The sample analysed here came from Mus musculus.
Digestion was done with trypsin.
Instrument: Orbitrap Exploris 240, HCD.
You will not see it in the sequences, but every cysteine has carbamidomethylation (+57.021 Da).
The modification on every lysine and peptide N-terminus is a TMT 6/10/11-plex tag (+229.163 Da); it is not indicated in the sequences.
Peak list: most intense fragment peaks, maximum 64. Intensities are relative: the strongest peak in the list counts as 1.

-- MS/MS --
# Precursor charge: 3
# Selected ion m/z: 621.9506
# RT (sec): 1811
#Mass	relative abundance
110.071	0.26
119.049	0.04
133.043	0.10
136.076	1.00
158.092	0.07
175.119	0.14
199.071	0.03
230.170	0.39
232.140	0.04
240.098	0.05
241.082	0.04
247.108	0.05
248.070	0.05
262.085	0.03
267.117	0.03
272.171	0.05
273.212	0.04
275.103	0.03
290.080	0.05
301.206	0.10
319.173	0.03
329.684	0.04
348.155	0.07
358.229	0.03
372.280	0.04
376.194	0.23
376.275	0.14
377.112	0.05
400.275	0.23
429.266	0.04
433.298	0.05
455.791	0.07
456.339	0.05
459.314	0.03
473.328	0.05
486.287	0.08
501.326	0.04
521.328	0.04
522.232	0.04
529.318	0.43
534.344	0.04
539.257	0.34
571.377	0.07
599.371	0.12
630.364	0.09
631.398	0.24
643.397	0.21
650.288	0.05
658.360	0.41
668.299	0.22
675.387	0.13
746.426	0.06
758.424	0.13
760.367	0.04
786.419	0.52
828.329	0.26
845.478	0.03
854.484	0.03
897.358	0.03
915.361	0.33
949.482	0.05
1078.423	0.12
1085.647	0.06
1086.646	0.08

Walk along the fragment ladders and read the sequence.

The precursor appears at m/z 621.9506 with charge 3+; its neutral mass is 1862.830 Da.

y ladder, starting at 19.018 for water plus a proton, read from the C-terminus:
y1 175.119: +156.101 = R
y2 232.140: +57.021 = G
y3 319.173: +87.033 = S
y4 376.194: +57.021 = G
y5 539.257: +163.063 = Y
y6 668.299: +129.042 = E
y7 828.329: +160.030 = C(+57.02)
y8 915.361: +87.032 = S
y9 1078.423: +163.062 = Y
Step from the last y ion to MH+: 785.41 = an unread stretch

Reading the b ions from the N-terminus, with a proton (1.007) as the start:
b1 301.206: +300.199 = A with the terminal +229.16
b2 400.275: +99.069 = V
b3 529.318: +129.043 = E
b4 658.360: +129.042 = E
b5 786.419: +128.059 = Q
b6 949.482: +163.063 = Y

The matched peptide reads AVEEQYSCEYGSGR and has a calculated mass of 1862.831 Da.

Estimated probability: 0.99
Matched peaks: y1 = 175.12, y2 = 232.14, y3 = 319.17, y4 = 376.19, y5 = 539.26, y6 = 668.30, y7 = 828.33, y8 = 915.36, y9 = 1078.42, b1 = 301.21, b2 = 400.28, b3 = 529.32, b4 = 658.36, b5 = 786.42, b6 = 949.48, y1-NH3 = 158.09, y5-NH3 = 522.23, y6-H2O = 650.29, y8-H2O = 897.36, a1 = 273.21, a2 = 372.28, a3 = 501.33, a4 = 630.36, a5 = 758.42, SC internal = 248.07, CE-CO internal = 262.09, CE internal = 290.08, SCE internal = 377.11, imm(C(cam)) = 133.04, imm(Y) = 136.08, tag ion = 230.17